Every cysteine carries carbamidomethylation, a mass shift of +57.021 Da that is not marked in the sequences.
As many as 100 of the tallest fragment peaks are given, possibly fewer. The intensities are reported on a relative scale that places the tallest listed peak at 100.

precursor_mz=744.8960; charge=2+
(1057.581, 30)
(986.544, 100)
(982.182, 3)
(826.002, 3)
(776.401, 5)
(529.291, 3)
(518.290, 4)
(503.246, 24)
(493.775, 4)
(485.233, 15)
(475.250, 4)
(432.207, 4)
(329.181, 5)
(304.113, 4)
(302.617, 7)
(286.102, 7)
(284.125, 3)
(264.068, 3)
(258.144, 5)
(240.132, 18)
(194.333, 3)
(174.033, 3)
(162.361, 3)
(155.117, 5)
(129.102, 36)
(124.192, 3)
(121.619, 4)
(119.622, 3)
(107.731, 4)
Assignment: SSEKAPLSCLVAAR (confidence 90%)
Modifications: only the fixed ones | Elemental formula: C62H109N19O21S | Error: +0.6 ppm | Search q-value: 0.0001 | Protein: aldehyde dehydrogenase (NAD(+)) (ASPBRDRAFT_33923, A0A1L9U790) | Protein's organism: Aspergillus brasiliensis
Assignments: 240.13 is EK-H2O internal, 258.14 is EK internal, 286.10 is b3-H2O, 304.11 is b3, 329.18 is EKA internal, 432.21 is b4, 475.25 is a5, 485.23 is b5-H2O, 493.78 is y9(2+), 503.25 is b5, 529.29 is y10(2+), 776.40 is y7, 986.54 is y9, 1057.58 is y10

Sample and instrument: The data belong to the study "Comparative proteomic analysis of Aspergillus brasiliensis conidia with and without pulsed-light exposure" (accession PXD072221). In terms of species, the sample is from Aspergillus brasiliensis CBS 101740. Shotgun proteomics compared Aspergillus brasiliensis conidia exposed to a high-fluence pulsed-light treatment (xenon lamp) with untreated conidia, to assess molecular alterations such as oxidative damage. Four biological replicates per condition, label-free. Conditions of this sample: strain: CBS 101740; material: conidia; treatment: pulsed light; dose: 1.24 J/cm2. Peptides were produced with trypsin as the protease. Acquired on Q Exactive HF.